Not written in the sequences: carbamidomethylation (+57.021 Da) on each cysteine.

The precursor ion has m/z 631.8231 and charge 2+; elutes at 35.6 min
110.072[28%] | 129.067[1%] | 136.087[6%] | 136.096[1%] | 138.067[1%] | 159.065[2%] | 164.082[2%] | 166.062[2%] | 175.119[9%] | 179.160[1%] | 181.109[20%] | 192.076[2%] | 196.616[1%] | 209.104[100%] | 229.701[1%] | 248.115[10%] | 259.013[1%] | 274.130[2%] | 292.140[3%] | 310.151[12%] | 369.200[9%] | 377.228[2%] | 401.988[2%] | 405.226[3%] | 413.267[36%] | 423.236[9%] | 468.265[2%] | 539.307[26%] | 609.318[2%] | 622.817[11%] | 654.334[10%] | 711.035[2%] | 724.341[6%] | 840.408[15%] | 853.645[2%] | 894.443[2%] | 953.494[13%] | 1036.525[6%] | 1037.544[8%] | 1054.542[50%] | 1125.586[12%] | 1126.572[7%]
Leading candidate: HATLWDAVGHR
Confidence: confident, 99%
Other possibilities: none close
Mods: none | Elemental formula: C56H83N19O15 | Error: +0.0 ppm | Matched intensity: 79% | Cleavages seen: 9 of 10 | From protein: Echinoderm microtubule-associated protein-like 1 (EML1, O00423) | Protein positions: 566-576 | Protein's organism: Homo sapiens | Measured neutral mass: 1261.632 Da | Stretches of unproven order: G9-H10
Peaks accounted for: 209.104 -> b2 | 1054.542 -> y9 | 110.072 -> imm H | 539.307 -> y5 | 181.109 -> a2 | 840.408 -> y7 | 953.494 -> y8 | 310.151 -> b3 | 1125.586 -> y10 | 622.817 -> p-H2O++ | 654.334 -> y6 | 369.200 -> y3 | 175.119 -> y1 | 423.236 -> b4 | 724.341 -> b6 | 1036.525 -> y9-H2O | 405.226 -> b4-H2O | 292.140 -> b3-H2O | 468.265 -> y4 | 894.443 -> b8 | 609.318 -> b5

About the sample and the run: Source organism: Homo sapiens. The sample was digested using trypsin. Dissociation method: HCD.